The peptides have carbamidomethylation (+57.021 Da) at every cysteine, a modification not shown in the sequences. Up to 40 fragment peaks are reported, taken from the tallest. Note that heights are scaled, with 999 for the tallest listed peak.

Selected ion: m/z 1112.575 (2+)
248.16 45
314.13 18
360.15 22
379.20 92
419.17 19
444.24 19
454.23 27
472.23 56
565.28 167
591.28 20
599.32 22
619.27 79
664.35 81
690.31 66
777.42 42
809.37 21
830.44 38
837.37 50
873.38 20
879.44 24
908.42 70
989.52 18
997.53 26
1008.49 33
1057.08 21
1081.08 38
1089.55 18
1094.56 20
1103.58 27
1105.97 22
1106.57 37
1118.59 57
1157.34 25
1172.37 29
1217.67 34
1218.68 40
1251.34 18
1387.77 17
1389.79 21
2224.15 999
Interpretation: TEAGLM(ox)AFAVVNQVLVWMTK (confident, 99%)
Modified residues: oxidation on M6; Theoretical neutral mass: 2223.1432 Da; Explained intensity: 83%; Bond coverage: 13 of 19; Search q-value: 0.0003; Protein: Low-density lipoprotein receptor-related protein 2-like isoform X2 (LOC113072713, A0A6P6MYQ4); Neutral mass: 2223.135 Da; Order not fixed by the main ion series: T1-E2, A3-L5, N12-V14, T19-K20
Ion assignments: 248.16 (y2), 379.20 (y3), 419.17 (internal WMT), 444.24 (a5), 454.23 (b5-18), 472.23 (b5), 565.28 (y4), 591.28 (a6), 619.27 (b6), 664.35 (y5), 690.31 (b7), 777.42 (y6), 837.37 (b8), 908.42 (b9), 997.53 (y18(2+)), 1103.58 (parent-18(2+)), 1106.57 (b11), 1118.59 (y9), 1217.67 (y10), 1218.68 (y10 iso1), 1387.77 (y12), 2224.15 (parent)

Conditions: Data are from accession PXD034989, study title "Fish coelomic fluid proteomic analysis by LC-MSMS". Proteolysis: trypsin. Spectrometer: timsTOF Pro.